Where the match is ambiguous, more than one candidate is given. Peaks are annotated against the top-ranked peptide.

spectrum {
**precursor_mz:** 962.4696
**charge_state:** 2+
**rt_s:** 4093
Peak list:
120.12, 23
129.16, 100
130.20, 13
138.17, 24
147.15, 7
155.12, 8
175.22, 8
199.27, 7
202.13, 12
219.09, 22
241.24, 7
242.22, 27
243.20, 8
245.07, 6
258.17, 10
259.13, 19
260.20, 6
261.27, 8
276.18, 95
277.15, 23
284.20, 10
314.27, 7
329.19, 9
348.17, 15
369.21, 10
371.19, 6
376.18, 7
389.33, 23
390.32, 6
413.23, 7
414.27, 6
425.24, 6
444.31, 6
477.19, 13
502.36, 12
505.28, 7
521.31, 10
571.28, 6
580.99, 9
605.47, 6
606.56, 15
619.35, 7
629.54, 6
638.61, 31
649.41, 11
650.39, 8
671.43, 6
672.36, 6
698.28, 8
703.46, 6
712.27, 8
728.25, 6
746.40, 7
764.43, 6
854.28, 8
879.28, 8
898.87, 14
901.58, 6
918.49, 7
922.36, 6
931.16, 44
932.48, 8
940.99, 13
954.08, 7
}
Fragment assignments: 276.18 is y(2) +KE, 389.33 is y(3) +I, 502.36 is y(4) +L, 649.41 is y(5) +F, 764.43 is y(6) +D, 219.09 is b(2) +AM[Oxidation], 348.17 is b(3) +E, 477.19 is b(4) +E, 918.49 is b(8), 580.99 is b(10)^2 +LE, 638.61 is b(11)^2 +D, 258.17 is y(2)-H2O, 259.13 is y(2)-NH3, 371.19 is y(3)-H2O, 746.40 is y(6)-H2O, 120.12 is F immonium, 390.32 is y(3) iso1
Possible identities:
#1 AM[Oxidation]EEQGKQLEDFLIKE - 0.99
PTMs: oxidation on M2; Elemental formula: C83H134N20O30S; Precursor mass error: -2.5 ppm; Share of listed intensity explained: 36%; Cleavages seen: 9 of 15; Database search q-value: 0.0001; Neutral mass: 1922.925 Da; Residues the ladder does not order: A1-M2, Q5-Q8, L9-E10, K15-E16

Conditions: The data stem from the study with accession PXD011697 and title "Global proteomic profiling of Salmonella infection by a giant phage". The specimen is from Salmonella phage SPN3US. Sample conditions: material: cells; medium: M9CA medium with glucose. The proteins underwent trypsin digestion. Mass spectrometer used: Orbitrap Fusion Lumos. Fragment masses are of low resolution, good to about 0.5 m/z.